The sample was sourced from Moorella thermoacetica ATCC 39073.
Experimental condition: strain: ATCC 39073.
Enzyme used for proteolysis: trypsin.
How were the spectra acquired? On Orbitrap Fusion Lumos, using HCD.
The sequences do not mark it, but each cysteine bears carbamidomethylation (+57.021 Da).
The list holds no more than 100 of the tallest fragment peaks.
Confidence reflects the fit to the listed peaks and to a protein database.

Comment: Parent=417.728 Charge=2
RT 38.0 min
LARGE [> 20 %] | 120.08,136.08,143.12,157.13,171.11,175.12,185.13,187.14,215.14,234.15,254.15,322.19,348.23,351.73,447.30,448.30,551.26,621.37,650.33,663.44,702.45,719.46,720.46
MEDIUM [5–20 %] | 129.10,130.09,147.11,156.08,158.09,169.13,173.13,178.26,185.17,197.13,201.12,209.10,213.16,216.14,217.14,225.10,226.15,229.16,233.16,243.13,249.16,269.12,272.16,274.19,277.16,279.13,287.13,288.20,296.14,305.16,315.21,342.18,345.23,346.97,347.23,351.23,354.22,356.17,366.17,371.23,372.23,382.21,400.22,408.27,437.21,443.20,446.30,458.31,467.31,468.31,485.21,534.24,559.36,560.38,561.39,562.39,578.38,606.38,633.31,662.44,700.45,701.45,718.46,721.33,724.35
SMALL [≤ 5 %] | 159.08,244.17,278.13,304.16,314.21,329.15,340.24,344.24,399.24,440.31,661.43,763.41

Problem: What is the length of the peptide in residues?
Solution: A total of 7 residues.

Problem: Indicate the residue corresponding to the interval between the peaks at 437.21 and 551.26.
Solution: The spacing of 114.05 matches asparagine (N), whose residue mass is 114.04.

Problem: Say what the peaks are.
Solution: 175.12 (y1), 322.19 (y2), 437.21 (y3), 551.26 (y4), 650.33 (y5), 763.41 (y6), 382.21 (y6²⁺), 185.13 (b2), 158.09 (y1-NH3), 305.16 (y2-NH3), 534.24 (y4-NH3), 157.13 (a2), 329.15 (internal-VND), 120.08 (imm(F))

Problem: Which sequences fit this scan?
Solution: ALVNDFR (prob. 99%)

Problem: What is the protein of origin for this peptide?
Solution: Ribosome biogenesis GTPase A (Moth_0973, Q2RJV1), residues 252 to 258 (shared; other genes: 1).

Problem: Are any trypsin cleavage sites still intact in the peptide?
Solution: No, none.